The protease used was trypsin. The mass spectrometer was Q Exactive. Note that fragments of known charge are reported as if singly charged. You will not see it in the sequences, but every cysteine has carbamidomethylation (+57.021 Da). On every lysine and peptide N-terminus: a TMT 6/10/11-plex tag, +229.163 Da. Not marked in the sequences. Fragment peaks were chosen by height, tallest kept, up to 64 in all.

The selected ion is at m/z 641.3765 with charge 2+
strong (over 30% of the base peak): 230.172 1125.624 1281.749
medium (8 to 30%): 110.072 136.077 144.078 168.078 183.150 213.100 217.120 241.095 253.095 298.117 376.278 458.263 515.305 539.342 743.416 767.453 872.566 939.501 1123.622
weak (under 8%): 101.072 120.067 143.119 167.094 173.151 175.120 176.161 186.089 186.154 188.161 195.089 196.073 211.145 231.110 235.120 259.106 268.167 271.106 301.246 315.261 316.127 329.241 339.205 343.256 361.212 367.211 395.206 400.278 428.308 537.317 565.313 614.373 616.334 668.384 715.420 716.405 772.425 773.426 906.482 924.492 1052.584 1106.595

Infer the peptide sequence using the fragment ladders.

Neutral precursor mass: 1280.738 Da, from m/z 641.3765 at charge 2+.

y ladder as read from the C-terminus, with water plus a proton (19.018) as the base:
y1 376.278: +357.260 = K(+229.16)
y2 539.342: +163.064 = Y
y3 668.384: +129.042 = E
y4 767.453: +99.069 = V
y6 939.501: +172.048 = a mass that would fit D + G
Between the last y ion and the whole peptide (MH+): 342.24 = L/I with the terminal +229.16

b series, read from the N-terminus, beginning at a proton (1.007):
b1 343.256: +342.249 = L/I with the terminal +229.16
b2 400.278: +57.022 = G
b3 515.305: +115.027 = D
b4 614.373: +99.068 = V
b5 743.416: +129.043 = E
b6 906.482: +163.066 = Y
Taking water and the last b ion from MH+ leaves 357.25 = K(+229.16)

The peptide comes out as LGDVEYK, calculated mass 1280.738 Da. Note that the steps do not separate L from I.

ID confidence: confident
Matched peaks: y1 = 376.278, y2 = 539.342, y3 = 668.384, y4 = 767.453, y6 = 939.501, b1 = 343.256, b2 = 400.278, b3 = 515.305, b4 = 614.373, b5 = 743.416, b6 = 906.482, a1 = 315.261, a5 = 715.420, precursor = 1281.749, Y immonium = 136.077, cleaved tag = 230.172